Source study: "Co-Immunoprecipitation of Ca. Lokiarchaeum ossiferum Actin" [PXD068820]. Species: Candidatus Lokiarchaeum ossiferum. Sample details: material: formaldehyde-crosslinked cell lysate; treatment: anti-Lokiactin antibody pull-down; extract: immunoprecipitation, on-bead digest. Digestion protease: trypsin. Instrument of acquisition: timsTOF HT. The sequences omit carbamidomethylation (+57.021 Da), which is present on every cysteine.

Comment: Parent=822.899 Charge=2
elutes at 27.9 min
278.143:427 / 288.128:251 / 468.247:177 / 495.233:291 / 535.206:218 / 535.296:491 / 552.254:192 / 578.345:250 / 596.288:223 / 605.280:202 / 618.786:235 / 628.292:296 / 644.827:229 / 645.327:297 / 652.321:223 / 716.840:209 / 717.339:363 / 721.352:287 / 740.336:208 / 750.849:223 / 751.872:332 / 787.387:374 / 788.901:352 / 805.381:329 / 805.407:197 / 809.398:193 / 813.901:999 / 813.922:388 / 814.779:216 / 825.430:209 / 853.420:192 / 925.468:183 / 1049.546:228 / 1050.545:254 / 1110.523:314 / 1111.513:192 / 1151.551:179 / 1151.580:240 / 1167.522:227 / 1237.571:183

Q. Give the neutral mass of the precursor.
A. 1643.783 Da, from (m/z − 1.00728) × 2.

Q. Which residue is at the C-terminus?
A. K, lysine.

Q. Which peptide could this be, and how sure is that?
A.
  AAAGSHTGSLAADGSIMK [firm]

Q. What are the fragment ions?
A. 813.901 (parent-H2O^2) | 535.296 (y5) | 787.387 (y17^2) | 751.872 (y16^2) | 1110.523 (b13) | 495.233 (b6) | 721.352 (y7) | 1050.545 (y11 iso1) | 618.786 (b15-H2O^2) | 1049.546 (y11) | 596.288 (b7) | 825.430 (a10) | 740.336 (b9) | 853.420 (b10)

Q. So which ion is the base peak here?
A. m/z: 813.901 | Ion: parent-H2O^2 | Description: the whole peptide after loss of water